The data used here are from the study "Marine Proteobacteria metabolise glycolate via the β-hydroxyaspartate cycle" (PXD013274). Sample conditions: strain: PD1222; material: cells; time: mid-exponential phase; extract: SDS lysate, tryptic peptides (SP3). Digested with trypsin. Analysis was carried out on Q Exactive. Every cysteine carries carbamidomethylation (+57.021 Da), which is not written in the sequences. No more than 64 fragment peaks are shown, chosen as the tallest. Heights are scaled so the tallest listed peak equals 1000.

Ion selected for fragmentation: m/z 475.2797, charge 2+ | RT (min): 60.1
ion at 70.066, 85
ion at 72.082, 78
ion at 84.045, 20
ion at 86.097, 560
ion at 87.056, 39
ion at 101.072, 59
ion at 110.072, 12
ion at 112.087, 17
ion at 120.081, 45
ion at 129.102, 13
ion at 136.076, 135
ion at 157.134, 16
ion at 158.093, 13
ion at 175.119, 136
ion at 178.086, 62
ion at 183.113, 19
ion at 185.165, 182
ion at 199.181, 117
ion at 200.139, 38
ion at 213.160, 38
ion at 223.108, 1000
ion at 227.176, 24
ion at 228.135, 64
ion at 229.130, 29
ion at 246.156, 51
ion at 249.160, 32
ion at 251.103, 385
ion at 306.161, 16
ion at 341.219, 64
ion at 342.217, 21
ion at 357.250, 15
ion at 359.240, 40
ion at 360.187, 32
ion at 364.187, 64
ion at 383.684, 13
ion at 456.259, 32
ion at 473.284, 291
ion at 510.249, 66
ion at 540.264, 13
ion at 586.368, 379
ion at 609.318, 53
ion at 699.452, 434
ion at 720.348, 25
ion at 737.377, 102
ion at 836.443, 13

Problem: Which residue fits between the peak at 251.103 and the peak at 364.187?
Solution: The gap amounts to 113.084; the matching residue is leucine or isoleucine (L/I) at residue mass 113.084.

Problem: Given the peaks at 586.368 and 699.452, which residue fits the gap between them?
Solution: The gap amounts to 113.084; the matching residue is leucine or isoleucine (L/I) at residue mass 113.084.

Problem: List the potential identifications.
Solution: SYLINIAR [90%]

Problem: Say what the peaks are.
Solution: 86.097 -> Imm-L/I | 87.056 -> Imm-N | 112.087 -> Imm-R-NH3 | 136.076 -> Imm-Y | 158.093 -> y1-NH3 | 175.119 -> y1 | 199.181 -> int LI-CO | 200.139 -> int IN-CO | 223.108 -> a2 | 227.176 -> int LI | 228.135 -> int IN | 229.130 -> y2-NH3 | 246.156 -> y2 | 251.103 -> b2 | 342.217 -> y3-NH3 | 359.240 -> y3 | 364.187 -> b3 | 456.259 -> y4-NH3 | 473.284 -> y4 | 586.368 -> y5 | 699.452 -> y6
Probably co-isolated: LVQVGFMR, 2+, precursor 475.27. Ions: 213.160 -> b2 | 306.161 -> y2 | 341.219 -> b3 | 510.249 -> y4 | 609.318 -> y5 | 737.377 -> y6 | 836.443 -> y7